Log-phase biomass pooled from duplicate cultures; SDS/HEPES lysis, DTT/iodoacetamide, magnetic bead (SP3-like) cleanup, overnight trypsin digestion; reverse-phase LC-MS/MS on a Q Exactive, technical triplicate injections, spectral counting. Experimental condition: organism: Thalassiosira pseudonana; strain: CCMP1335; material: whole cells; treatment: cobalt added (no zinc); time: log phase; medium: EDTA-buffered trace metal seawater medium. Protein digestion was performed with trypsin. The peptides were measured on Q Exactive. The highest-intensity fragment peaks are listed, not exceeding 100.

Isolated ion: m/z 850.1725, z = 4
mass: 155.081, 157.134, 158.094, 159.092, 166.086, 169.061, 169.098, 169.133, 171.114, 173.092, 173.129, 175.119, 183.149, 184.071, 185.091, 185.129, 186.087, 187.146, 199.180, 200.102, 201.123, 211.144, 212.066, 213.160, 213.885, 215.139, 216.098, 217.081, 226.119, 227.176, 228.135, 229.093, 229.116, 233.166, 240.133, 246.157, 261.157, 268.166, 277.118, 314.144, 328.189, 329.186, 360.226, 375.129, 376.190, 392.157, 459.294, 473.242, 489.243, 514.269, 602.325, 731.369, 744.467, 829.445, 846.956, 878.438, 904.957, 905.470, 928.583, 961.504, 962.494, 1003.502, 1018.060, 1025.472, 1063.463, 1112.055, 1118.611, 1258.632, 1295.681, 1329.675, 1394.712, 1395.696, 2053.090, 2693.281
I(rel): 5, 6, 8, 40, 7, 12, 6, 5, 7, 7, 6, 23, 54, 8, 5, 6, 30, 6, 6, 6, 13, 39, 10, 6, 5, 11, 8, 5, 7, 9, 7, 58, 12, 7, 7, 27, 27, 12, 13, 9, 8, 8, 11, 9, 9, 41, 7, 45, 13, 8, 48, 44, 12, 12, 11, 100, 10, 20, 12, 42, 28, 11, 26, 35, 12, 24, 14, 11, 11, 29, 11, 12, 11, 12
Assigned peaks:
y1+ +R 175.119
y2+ +A 246.157
y4+ +NE 489.243
y5+ +L 602.325
y6+ +E 731.369
y7+ +F 878.438
y8+ +M[+15.9949] 1025.472
b2+ +NN 229.093
b3+ +Y 392.157
b8+ 1063.463
y1-NH3+ 158.094
y12-CH4SO+ 1329.675
b2-NH3+ 212.066
b3-NH3+ 375.129
internal-GLP 268.166
internal-LFD 376.190
internal-PLFD 473.242
W immonium 159.092
ID: NNYWELWGLPLFDIKDPATVM[+15.9949]FELNEAR (probable)
Modifications: oxidation on M21
Theoretical neutral mass: 3396.6489 Da
Neutral mass: 3396.661 Da